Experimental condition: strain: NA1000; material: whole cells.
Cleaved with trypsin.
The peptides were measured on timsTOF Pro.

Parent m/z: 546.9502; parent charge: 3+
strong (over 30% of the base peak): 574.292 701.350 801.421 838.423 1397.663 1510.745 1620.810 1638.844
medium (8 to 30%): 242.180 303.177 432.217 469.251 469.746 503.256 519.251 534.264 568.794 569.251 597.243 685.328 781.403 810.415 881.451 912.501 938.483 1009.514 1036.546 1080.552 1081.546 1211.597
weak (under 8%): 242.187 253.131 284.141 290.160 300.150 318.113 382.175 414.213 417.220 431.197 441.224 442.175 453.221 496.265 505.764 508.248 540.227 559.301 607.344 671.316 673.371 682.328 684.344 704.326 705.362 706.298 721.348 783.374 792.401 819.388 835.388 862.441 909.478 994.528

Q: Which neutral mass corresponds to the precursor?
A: 1637.829 Da, where the mass equals 3 times (m/z − 1.00728).

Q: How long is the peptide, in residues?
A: A total of 15 residues.

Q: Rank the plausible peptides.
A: {"KLGEMAAHVQAAEQR": 0.99}

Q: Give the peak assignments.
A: 242.19 is b2, 303.18 is y2, 318.11 is internal GEM, 414.21 is y3-H2O, 431.20 is internal LGEM, 432.22 is y3, 469.25 is b9^2, 469.75 is y8^2, 496.27 is y9-H2O^2, 503.26 is y4, 559.30 is b5, 568.79 is b11^2, 574.29 is y5, 684.34 is b7-NH3, 685.33 is y6-NH3, 801.42 is y7, 838.42 is b8, 938.48 is y8, 1009.51 is y9, 1080.55 is y10, 1211.60 is y11, 1397.66 is y13, 1510.75 is y14, 1638.84 is precursor